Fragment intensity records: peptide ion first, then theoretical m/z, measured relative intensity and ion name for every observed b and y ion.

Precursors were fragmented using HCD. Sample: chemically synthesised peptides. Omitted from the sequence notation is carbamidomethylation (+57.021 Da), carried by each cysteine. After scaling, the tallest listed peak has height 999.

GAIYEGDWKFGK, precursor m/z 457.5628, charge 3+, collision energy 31
129.066 264 b2
147.113 91 y1
204.134 187 y2
242.150 133 b3
333.192 214 y5++
351.203 401 y3
390.706 34 y6++
405.213 13 b4
419.216 191 y7++
479.298 218 y4
483.738 229 y8++
565.269 811 y9++
621.811 81 y10++
665.377 379 y5
780.404 87 y6
837.425 999 y7
966.468 493 y8
1129.531 112 y9

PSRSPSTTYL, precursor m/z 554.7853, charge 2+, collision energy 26
132.102 138 y1
185.092 19 b2
295.165 560 y2
306.659 13 b6++
341.193 30 b3
357.182 57 b7++
396.213 49 y3
407.706 463 b8++
428.225 43 b4
489.238 400 b9++
497.261 11 y4
525.278 14 b5
612.310 84 b6
681.345 22 y6
713.358 233 b7
768.377 15 y7
814.405 999 b8
924.479 16 y8
977.469 286 b9
1011.511 51 y9

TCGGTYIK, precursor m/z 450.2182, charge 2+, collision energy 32
147.113 398 y1
260.197 226 y2
262.086 173 b2
376.129 46 b4
399.694 188 y7++
423.260 86 y3
524.308 59 y4
581.329 149 y5
638.351 999 y6
798.381 265 y7

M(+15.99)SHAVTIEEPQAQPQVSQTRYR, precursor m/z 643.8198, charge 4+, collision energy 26
322.147 10 b6++
378.689 10 b7++
378.872 9 y9+++
405.714 7 y6++
507.732 28 b9++
520.274 903 y13+++
542.239 84 b5
556.258 8 b10++
567.804 305 y9++
631.834 125 y10++
643.287 130 b6
655.806 7 b12++
667.352 374 y11++
731.381 149 y12++
756.371 152 b7
779.908 999 y13++
844.429 104 y14++
885.413 180 b8
908.950 63 y15++
1014.456 236 b9

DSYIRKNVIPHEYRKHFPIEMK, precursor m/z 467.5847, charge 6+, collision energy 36
147.113 999 y1
203.066 260 b2
278.153 831 y2
309.170 443 y5++
366.130 20 b3
382.704 33 y6++
407.196 394 y3
439.230 109 b7++
450.245 122 y10+++
488.764 97 b8++
515.281 41 y8++
520.280 255 y4
538.945 280 y12+++
539.279 298 b13+++
545.306 31 b9++
571.296 574 y13+++
617.333 434 y5
662.362 70 b11++
674.863 60 y10++
739.385 180 y11++
763.410 32 b6
764.401 76 y6
807.914 106 y12++
808.415 115 b13++
856.440 161 y13++

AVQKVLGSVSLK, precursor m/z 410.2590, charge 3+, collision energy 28
147.113 212 y1
171.113 362 b2
260.197 92 y2
267.168 24 y5++
299.171 96 b3
347.229 289 y3
427.266 65 b4
446.297 93 y4
465.803 150 y9++
526.335 279 b5
529.832 142 y10++
533.329 135 y5
579.366 95 y11++
590.351 999 y6
703.435 633 y7
802.503 547 y8
930.598 111 y9

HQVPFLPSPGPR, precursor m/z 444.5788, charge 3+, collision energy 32
175.119 57 y1
213.627 106 y4++
231.627 29 b4++
257.143 6 y5++
266.125 244 b2
272.172 18 y2
305.669 108 y6++
329.193 41 y3
365.193 479 b3
410.229 19 b7++
426.246 548 y4
462.246 45 b4
513.278 195 y5
609.314 452 b5
610.331 999 y6
722.398 79 b6
723.415 42 y7

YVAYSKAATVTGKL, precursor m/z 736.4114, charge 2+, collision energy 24
260.197 143 y2
263.139 557 b2
317.218 222 y3
334.176 430 b3
418.266 292 y4
488.295 19 y10++
497.239 104 b4
517.334 90 y5
569.827 174 y11++
578.306 17 b11++
584.271 66 b5
605.346 999 y12++
618.382 123 y6
654.880 153 y13++
670.864 283 b13++
689.419 116 y7
712.366 77 b6
760.456 250 y8
783.404 86 b7
854.441 126 b8
888.551 121 y9
955.488 58 b9
975.583 250 y10
1054.557 173 b10
1138.647 181 y11
1155.604 144 b11
1209.684 325 y12
1212.626 118 b12

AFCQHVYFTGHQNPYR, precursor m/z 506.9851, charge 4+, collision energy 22
219.113 79 b2
372.168 9 b6++
486.736 16 y8++
506.913 147 y12+++
549.599 49 y13+++
560.270 58 y9++
602.943 999 y14+++
641.802 57 y10++
644.261 10 b5
651.965 251 y15+++
677.337 15 y5
759.865 29 y12++

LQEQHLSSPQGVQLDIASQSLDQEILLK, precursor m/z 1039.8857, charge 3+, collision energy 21
147.113 434 y1
242.150 81 b2
260.197 469 y2
371.193 22 b3
373.281 819 y3
486.365 217 y4
499.251 12 b4
574.788 32 b10++
593.838 31 y10++
603.299 110 b11++
615.408 137 y5
636.310 35 b5
637.354 49 y11++
652.833 269 b12++
672.872 37 y12++
716.863 491 b13++
729.414 67 y13++
743.466 139 y6
749.394 93 b6
773.405 499 b14++
786.928 32 y14++
830.918 950 b15++
836.426 140 b7
843.470 69 y15++
858.493 413 y7
887.460 963 b16++
907.499 176 y16++
922.979 955 b17++
923.458 999 b8
957.033 9 y17++
966.495 319 b18++
971.577 353 y8
985.544 29 y18++
1030.524 461 b19++
1058.609 742 y9
1074.040 271 b20++
1098.099 166 y20++
1130.582 127 b21++
1141.616 54 y21++
1148.569 98 b10
1185.132 24 y22++
1186.668 250 y10
1188.095 83 b22++
1205.591 32 b11
1252.125 68 b23++
1273.700 648 y11
1304.659 238 b12
1310.203 11 y24++
1316.646 134 b24++
1344.737 538 y12
1373.188 310 b25++
1429.730 212 b26++
1432.718 74 b13
1438.754 26 y26++
1457.821 100 y13
1486.272 186 b27++
1545.802 30 b14
1572.848 157 y14
1660.829 37 b15
1685.932 67 y15
1773.913 22 b16
1813.991 43 y16
1844.950 19 b17

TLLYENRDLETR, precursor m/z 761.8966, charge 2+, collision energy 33
175.119 521 y1
215.139 504 b2
276.167 999 y2
328.223 144 b3
395.214 35 y6++
405.209 45 y3
452.236 234 y7++
518.293 411 y4
598.289 51 y9++
633.320 113 y5
654.831 65 y10++
1005.500 334 b8
1247.627 375 b10

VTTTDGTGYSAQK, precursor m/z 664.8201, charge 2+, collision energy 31
147.113 232 y1
201.123 580 b2
275.171 127 y2
346.208 136 y3
433.241 300 y4
514.238 52 y10++
518.246 60 b5
564.762 292 y11++
596.304 138 y5
653.325 515 y6
754.373 251 y7
811.394 913 y8
926.421 999 y9
1027.469 752 y10
1128.517 979 y11
1229.564 185 y12